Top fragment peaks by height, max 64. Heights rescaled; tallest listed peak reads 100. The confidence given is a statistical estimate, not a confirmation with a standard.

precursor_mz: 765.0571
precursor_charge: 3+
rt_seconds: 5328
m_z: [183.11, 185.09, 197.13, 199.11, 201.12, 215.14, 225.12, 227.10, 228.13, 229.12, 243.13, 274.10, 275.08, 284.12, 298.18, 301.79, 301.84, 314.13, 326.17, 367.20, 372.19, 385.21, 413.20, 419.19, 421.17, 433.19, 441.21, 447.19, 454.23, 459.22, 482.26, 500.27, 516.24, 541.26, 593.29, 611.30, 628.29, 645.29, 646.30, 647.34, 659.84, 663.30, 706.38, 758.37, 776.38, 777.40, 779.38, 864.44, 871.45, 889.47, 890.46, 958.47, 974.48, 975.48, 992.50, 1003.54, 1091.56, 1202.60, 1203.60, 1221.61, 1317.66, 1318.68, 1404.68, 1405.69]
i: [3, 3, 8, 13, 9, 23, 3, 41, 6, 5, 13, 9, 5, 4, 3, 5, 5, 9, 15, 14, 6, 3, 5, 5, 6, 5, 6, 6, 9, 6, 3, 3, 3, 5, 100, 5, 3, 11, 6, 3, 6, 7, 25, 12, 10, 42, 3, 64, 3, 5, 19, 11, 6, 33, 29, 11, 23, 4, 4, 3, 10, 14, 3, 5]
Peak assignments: 367.20 = y(3)+; 593.29 = y(5)+; 706.38 = y(6)+; 777.40 = y(7)+; 864.44 = y(8)+; 992.50 = y(9)+; 1091.56 = y(10)+; 1317.66 = y(12)+; 243.13 = b(2)+; 663.30 = b(6)+; 776.38 = b(7)+; 889.47 = b(8)+; 1202.60 = b(11)+; 974.48 = y(9)-H2O+; 975.48 = y(9)-NH3+; 225.12 = b(2)-H2O+; 372.19 = b(3)-H2O+; 459.22 = b(4)-H2O+; 645.29 = b(6)-H2O+; 758.37 = b(7)-H2O+; 871.45 = b(8)-H2O+; 215.14 = a(2)+; 183.11 = int LS-H2O; 185.09 = int SP; 199.11 = int PE-CO; 201.12 = int LS; 227.10 = int PE; 228.13 = int VQ; 229.12 = int DL; 274.10 = int SAD; 284.12 = int PEG; 298.18 = int LSP; 314.13 = int SPE; 326.17 = int PEV; 413.20 = int SPEV; 421.17 = int FSAD; 447.19 = int PEGY; 454.23 = int PEVQ; 541.26 = int PEVQS; 1203.60 = b(11)+ M+1
Match: ELFSADLLSPEVQSALPEGYK (99%)
Monoisotopic mass: 2292.1525 Da
Precursor error: -1.3 ppm
Bonds covered: 12 of 20
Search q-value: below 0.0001
Protein's organism: Sordaria macrospora
Precursor neutral mass: 2292.149 Da

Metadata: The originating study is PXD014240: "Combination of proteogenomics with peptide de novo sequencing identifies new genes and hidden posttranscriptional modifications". The sample under study is from Sordaria macrospora. Digestion protease: trypsin.